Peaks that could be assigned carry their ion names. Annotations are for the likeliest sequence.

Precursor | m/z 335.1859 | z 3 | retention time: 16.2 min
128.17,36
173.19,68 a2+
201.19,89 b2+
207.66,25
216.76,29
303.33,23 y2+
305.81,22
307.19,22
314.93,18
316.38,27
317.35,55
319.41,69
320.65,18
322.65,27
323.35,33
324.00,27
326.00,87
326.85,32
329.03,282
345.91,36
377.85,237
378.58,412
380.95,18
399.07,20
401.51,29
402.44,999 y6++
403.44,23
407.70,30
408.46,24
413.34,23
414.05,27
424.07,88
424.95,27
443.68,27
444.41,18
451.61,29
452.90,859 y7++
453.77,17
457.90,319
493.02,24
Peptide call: VTLEEEKR
Est. probability: 0.95
Could also be: none found
Mods: none | Chemical formula: C42H74N12O16 | Calculated monoisotopic mass: 1002.5346 Da | Precursor error: +1.3 ppm | Explained intensity: 48% | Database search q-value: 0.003 | Observed mass: 1002.536 Da | Residues the ladder does not order: L3-E6, K7-R8

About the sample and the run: Sample: Magallana gigas. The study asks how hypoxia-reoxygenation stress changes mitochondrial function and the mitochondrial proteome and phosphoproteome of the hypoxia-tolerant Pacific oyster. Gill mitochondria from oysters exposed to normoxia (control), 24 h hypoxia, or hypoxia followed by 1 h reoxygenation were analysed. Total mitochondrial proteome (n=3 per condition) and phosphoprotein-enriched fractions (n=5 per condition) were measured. Conditions of this sample: material: gill mitochondria; extract: phosphoprotein-enriched mitochondrial proteins. Protein digestion was performed with trypsin. The method of fragmentation was CID. Fragment masses are of low resolution, good to about 0.5 m/z.